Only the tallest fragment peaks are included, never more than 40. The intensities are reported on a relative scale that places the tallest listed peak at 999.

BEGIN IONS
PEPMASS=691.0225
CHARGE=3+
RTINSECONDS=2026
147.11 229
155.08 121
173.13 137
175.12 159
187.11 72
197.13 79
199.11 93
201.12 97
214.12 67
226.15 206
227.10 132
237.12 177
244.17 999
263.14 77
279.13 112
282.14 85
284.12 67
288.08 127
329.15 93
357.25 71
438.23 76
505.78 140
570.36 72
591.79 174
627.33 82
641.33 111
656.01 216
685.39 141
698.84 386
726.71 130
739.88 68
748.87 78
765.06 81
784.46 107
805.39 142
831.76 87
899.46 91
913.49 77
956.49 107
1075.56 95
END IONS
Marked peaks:
y1	147.11
y2	244.17
y3	357.25
y5	570.36
y6	685.39
y7	784.46
y8	913.49
y9²⁺	505.78
y12²⁺	627.33
y2-H2O	226.15
EGP internal	284.12
DVN internal	329.15
Match: [+57.0215]-ISMPGFKGEGPEVDVNLPK
Estimated probability: 0.45
Runners-up: ISMPGFK[+57.0215]GEGPEVDVNLPK - 0.10
Same sequence; the site is what is uncertain.
Measured neutral mass: 2070.046 Da

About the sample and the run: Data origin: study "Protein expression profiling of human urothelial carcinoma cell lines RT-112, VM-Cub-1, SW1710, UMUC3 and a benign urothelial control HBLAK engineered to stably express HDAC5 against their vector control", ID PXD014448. Taxonomy: Homo sapiens. Experimental condition: strain: VM-CUB-1; material: cultured cells; genotype: empty vector control; health: urothelial carcinoma; medium: DMEM GlutaMAX with 10% fetal calf serum. enzyme=trypsin. Recorded with HCD fragmentation (instrument: Q Exactive).